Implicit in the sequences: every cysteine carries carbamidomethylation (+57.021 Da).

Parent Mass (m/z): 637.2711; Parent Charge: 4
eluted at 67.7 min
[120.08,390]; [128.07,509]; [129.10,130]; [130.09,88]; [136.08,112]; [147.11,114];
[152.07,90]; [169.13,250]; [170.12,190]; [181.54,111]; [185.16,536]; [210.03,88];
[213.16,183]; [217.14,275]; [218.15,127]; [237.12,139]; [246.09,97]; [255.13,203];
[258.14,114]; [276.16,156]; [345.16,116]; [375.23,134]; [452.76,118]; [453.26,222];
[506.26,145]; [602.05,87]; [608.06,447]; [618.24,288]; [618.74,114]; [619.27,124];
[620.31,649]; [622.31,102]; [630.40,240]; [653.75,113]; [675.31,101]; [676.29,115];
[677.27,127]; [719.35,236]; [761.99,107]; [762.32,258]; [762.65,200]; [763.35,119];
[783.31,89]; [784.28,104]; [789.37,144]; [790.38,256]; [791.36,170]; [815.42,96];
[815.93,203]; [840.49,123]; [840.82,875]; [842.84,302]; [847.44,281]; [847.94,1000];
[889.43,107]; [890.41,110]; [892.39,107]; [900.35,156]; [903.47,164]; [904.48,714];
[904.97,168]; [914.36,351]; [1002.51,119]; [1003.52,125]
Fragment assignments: 147.11 y(1) | 276.16 y(2) | 375.23 y(3) | 506.26 y(4) | 620.31 y(5) | 842.84 y(15) 2+ | 892.39 y(16) 2+ | 129.10 y(1)-H2O | 130.09 y(1)-NH3 | 258.14 y(2)-H2O | 217.14 a(2) | 120.08 imm. F | 136.08 imm. Y
Best hit: IMQSSSEVGYDAMAGDFVNMVEK, carrying a potassium ion in place of a proton (+37.956 Da) at an undetermined site
Est. probability: 40%
Other possibilities: none of these (confidence 60%)

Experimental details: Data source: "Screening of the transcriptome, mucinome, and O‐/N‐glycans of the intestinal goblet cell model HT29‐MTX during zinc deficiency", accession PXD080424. The sample was obtained from Homo sapiens. Peptides were produced with trypsin as the protease. Spectra from Orbitrap Eclipse, fragmentation method HCD.